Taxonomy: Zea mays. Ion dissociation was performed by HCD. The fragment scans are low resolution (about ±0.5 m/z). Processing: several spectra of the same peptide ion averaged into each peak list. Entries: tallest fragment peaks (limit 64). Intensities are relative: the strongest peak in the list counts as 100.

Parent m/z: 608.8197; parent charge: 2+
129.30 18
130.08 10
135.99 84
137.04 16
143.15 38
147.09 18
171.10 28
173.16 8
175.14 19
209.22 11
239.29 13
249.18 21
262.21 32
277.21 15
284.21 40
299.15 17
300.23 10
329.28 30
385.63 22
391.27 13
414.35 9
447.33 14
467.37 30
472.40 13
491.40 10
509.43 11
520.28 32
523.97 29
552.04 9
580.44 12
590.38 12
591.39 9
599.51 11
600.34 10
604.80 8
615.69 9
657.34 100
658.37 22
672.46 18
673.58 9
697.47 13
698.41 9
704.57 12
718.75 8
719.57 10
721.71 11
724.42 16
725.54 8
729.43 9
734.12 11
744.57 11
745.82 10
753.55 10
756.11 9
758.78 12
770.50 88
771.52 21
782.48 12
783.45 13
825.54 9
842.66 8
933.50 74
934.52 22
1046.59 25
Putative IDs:
- GLLYLHEESR | almost certain
Chemical formula: C54H85N15O17
Monoisotopic mass: 1215.6248 Da
Matched intensity: 60%
Annotated peaks: 135.99 = Imm-Y | 143.15 = a2 | 171.10 = b2 | 175.14 = y1 | 262.21 = y2 | 284.21 = b3 | 329.28 = y5^2 | 391.27 = y3 | 447.33 = b4 | 467.37 = y7^2 | 520.28 = y4 | 523.97 = y8^2 | 580.44 = y9^2 | 657.34 = y5 | 658.37 = y5 isotope | 697.47 = b6 | 770.50 = y6 | 771.52 = y6 isotope | 933.50 = y7 | 934.52 = y7 isotope | 1046.59 = y8